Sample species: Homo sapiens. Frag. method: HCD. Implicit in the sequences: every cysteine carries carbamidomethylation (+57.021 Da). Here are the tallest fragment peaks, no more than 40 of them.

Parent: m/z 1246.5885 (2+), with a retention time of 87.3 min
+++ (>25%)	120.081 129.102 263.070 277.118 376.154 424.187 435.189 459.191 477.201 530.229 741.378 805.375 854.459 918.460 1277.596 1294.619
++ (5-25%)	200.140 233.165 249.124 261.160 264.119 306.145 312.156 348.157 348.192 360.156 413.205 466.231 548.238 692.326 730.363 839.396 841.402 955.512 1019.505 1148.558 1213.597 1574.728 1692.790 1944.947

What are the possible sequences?
M(ox)DLTAKELTEEKESAFEFLSSA
Probability correct: 99%

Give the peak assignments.
264.119: y3, 1574.728: y14, 1944.947: y17, 263.070: b2, 376.154: b3, 477.201: b4, 548.238: b5, 805.375: b7, 918.460: b8, 1019.505: b9, 1148.558: b10, 1277.596: b11, 1692.790: b15, 312.156: b3-64, 413.205: b4-64, 459.191: b4-18, 530.229: b5-18, 741.378: b7-64, 854.459: b8-64, 955.512: b9-64, 1213.597: b11-64, 348.157: a3, 200.140: internal AK, 233.165: internal FL-28, 249.124: internal FE-28, 261.160: internal FL, 277.118: internal FE, 306.145: internal SAF, 348.192: internal FLS, 424.187: internal FEF, 435.189: internal ESAF, 120.081: imm(F)

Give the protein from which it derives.
Malate dehydrogenase, cytoplasmic (MDH1, P40925), residues 313 to 334.

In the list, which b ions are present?
b2, b3, b4, b5, b7, b8, b9, b10, b11 and b15.

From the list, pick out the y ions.
y3, y14 and y17.